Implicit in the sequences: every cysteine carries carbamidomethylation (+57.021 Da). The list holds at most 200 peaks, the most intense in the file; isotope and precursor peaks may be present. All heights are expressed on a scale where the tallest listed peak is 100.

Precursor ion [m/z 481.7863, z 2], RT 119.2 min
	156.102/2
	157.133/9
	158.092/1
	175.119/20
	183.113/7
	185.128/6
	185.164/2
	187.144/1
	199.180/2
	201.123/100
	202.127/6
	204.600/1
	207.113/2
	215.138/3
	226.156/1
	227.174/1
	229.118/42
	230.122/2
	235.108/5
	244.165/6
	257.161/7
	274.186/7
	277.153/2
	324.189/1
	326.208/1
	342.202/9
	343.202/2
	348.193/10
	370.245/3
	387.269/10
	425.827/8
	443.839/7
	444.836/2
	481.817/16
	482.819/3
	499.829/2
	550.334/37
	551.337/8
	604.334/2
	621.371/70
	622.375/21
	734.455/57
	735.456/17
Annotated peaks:
175.119 → y1
274.186 → y2
387.269 → y3
550.334 → y4
621.371 → y5
734.455 → y6
229.118 → b2
342.202 → b3
158.092 → y1-17
257.161 → y2-17
370.245 → y3-17
324.189 → b3-18
201.123 → a2
157.133 → int. LA-28
185.128 → int. LA
199.180 → int. LL-28
207.113 → int. AY-28
227.174 → int. LL
235.108 → int. AY
277.153 → int. YL
348.193 → int. LAY
202.127 → a2 M+1
230.122 → b2 M+1
343.202 → b3 M+1
551.337 → y4 M+1
622.375 → y5 M+1
735.456 → y6 M+1
Best candidate: DLLAYLVR, firm
Modified residues: none
Calculated mass: 961.5597 Da
Mass error: -1.7 ppm
Precursor neutral mass: 961.558 Da
Residues the ladder does not order: D1-L2

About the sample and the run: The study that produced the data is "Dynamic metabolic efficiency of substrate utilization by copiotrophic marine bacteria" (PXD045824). Organisms in this study: Alteromonas macleodii and Ruegeria pomeroyi DSS-3. The sample: strain: DSS-3; material: cells; medium: acetate. enzyme=trypsin. The mass spectrometer was Orbitrap Fusion.